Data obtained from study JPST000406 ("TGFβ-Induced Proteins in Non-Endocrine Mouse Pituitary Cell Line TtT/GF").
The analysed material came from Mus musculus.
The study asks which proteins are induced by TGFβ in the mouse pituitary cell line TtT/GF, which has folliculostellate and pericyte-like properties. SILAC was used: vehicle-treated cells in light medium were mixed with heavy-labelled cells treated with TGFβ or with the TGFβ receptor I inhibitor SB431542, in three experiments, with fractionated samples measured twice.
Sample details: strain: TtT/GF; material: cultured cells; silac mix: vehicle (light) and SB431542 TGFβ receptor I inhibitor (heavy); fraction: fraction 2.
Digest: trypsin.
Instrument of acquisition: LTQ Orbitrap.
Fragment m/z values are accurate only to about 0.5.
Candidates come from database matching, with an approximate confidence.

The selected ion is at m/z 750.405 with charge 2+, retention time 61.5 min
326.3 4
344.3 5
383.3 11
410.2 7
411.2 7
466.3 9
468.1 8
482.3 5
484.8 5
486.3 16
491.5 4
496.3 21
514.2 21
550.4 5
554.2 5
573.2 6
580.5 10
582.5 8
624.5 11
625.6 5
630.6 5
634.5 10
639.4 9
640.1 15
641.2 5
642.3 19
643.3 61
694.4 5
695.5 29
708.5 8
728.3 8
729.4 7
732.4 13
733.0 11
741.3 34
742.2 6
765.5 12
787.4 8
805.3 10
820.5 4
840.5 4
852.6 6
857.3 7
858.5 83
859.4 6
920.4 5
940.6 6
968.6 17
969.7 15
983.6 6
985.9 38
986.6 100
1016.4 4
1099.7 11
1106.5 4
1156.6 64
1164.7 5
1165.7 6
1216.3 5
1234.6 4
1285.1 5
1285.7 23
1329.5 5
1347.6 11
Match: TLEGIQYDNSLLK(+6.02) [confident]
Modified residues: a heavy SILAC label on K13
Molecular formula: C60[13C]6H108N16O23
Bond coverage: 10 of 12
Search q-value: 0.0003
Protein: Inhibitor of nuclear factor kappa-B kinase-interacting protein (Ikbip, Q9DBZ1)
Residues: 321-333
Species: Mus musculus
Residues whose order the peaks leave open: T1-L2, S10-L11
Annotated peaks:
326.3 4 b3-H2O
344.3 5 b3
383.3 11 b4-H2O
410.2 7 n/a
411.2 7 n/a
466.3 9 y4
468.1 8 n/a
482.3 5 n/a
484.8 5 n/a
486.3 16 a5
491.5 4 n/a
496.3 21 b5-H2O
514.2 21 b5
550.4 5 y9++
554.2 5 n/a
573.2 6 n/a
580.5 10 y5
582.5 8 n/a
624.5 11 b6-H2O
625.6 5 b6-H2O isotope
630.6 5 n/a
634.5 10 y11-H2O++
639.4 9 n/a
640.1 15 n/a
641.2 5 n/a
642.3 19 b6
643.3 61 y11++
694.4 5 n/a
695.5 29 y6
708.5 8 n/a
728.3 8 n/a
729.4 7 n/a
732.4 13 n/a
733.0 11 n/a
741.3 34 parent-H2O++
742.2 6 n/a
765.5 12 n/a
787.4 8 b7-H2O
805.3 10 b7
820.5 4 n/a
840.5 4 y7-H2O
852.6 6 n/a
857.3 7 n/a
858.5 83 y7
859.4 6 y7 isotope
920.4 5 b8
940.6 6 n/a
968.6 17 y8-H2O
969.7 15 n/a
983.6 6 n/a
985.9 38 n/a
986.6 100 y8
1016.4 4 b9-H2O
1099.7 11 y9
1106.5 4 n/a
1156.6 64 y10
1164.7 5 n/a
1165.7 6 n/a
1216.3 5 n/a
1234.6 4 b11
1285.1 5 n/a
1285.7 23 y11
1329.5 5 n/a
1347.6 11 b12